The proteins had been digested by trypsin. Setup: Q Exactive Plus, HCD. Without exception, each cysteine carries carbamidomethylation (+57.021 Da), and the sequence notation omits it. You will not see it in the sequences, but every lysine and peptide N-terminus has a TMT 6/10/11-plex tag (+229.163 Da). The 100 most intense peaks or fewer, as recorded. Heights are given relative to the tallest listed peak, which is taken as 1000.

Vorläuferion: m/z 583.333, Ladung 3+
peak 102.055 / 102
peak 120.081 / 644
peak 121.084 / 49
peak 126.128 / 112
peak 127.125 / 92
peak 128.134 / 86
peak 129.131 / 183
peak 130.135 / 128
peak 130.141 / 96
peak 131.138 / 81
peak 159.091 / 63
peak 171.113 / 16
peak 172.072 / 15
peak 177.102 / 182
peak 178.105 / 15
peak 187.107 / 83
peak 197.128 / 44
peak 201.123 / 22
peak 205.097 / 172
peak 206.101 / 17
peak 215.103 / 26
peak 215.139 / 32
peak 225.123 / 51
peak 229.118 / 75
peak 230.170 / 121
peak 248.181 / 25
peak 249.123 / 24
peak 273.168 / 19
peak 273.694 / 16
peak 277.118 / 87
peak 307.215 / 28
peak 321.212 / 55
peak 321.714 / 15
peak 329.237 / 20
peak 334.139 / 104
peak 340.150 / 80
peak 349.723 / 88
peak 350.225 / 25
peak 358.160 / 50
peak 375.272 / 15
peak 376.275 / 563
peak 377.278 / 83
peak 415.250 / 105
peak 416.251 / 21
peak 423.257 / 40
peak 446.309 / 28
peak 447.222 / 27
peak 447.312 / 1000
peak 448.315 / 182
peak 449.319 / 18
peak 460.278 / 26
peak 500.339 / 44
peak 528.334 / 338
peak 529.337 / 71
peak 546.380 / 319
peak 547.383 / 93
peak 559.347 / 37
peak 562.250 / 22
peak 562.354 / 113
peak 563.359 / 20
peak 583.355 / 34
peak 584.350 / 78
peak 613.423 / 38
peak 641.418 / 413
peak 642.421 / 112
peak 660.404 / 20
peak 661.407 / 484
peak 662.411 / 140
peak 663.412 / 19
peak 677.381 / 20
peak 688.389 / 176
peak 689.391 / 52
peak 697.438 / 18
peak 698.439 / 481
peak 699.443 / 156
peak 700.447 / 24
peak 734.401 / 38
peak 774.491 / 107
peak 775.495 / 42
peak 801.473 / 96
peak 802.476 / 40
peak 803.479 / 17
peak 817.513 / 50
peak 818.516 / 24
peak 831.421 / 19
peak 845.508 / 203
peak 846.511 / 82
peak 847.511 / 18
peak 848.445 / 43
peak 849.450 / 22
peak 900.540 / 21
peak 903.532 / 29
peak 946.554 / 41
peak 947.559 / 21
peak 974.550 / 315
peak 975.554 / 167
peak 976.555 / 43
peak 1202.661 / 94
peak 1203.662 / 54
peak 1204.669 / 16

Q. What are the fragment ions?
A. 376.275 -> y1 +K, 562.354 -> y2 +W, 677.381 -> y3 +D, 734.401 -> y4 +G, 848.445 -> y5 +N, 329.237 -> b1 +V, 460.278 -> b2 +M, 559.347 -> b3 +V, 688.389 -> b4 +E, 801.473 -> b5 +I, 900.540 -> b6 +V, 273.168 -> y2-NH3++, 831.421 -> y5-NH3, 102.055 -> imm(E), 159.091 -> imm(W), 230.170 -> whole tag, 126.128 -> reporter ion, 127.125 -> reporter ion, 128.134 -> reporter ion, 129.131 -> reporter ion, 130.135 -> reporter ion, 130.141 -> reporter ion, 131.138 -> reporter ion, 377.278 -> y1 isotope, 563.359 -> y2 isotope, 689.391 -> b4 isotope, 802.476 -> b5 isotope, 803.479 -> b5 2nd isotope, 849.450 -> y5 isotope

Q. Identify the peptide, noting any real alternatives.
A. VMVEIVNGDWK
Chance of being right: 0.99

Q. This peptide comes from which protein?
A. ABC transporter substrate-binding protein (E8L03_09810, A0ABX6NF42), residues 372 to 382.